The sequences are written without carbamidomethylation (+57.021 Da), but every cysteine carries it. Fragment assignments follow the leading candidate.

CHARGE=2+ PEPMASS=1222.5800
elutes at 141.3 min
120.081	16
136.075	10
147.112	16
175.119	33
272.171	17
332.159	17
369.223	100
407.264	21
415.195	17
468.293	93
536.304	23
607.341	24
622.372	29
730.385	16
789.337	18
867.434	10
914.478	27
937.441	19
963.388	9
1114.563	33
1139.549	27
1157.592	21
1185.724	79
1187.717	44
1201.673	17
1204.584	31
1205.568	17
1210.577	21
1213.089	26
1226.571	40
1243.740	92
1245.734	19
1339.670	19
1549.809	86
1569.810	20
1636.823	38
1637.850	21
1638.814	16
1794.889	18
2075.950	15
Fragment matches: 175.12 = y1; 272.17 = y2; 369.22 = y3; 468.29 = y4; 730.39 = y6; 867.43 = y7; 1139.55 = y10; 1226.57 = y11; 1339.67 = y12; 1549.81 = y14; 1636.82 = y15; 1794.89 = y17; 1157.59 = y22++; 789.34 = b8-H2O; 1213.09 = p-H2O++; 332.16 = internal SPF; 120.08 = Imm-F
Call: ESPFSTSASPLLSGSQHFDVPPR selected as M+1
Estimated confidence: 90%
Calculated mass: 2442.1816 Da; Intensity explained: 49%; Bond coverage: 13 of 22; Protein match: Exportin-1 (XPO1, O14980); Protein's organism: Homo sapiens; Order not shown by the fragments: S2-T6, S7-A8, P10-L11, G14-Q16, F18-D19

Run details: The analysed material came from Homo sapiens. The sample: run type: fraction series; strain: HEK293; material: cells; dose: 250 µg peptide; fraction: 04. The digest was prepared with trypsin. Dissociation method: HCD.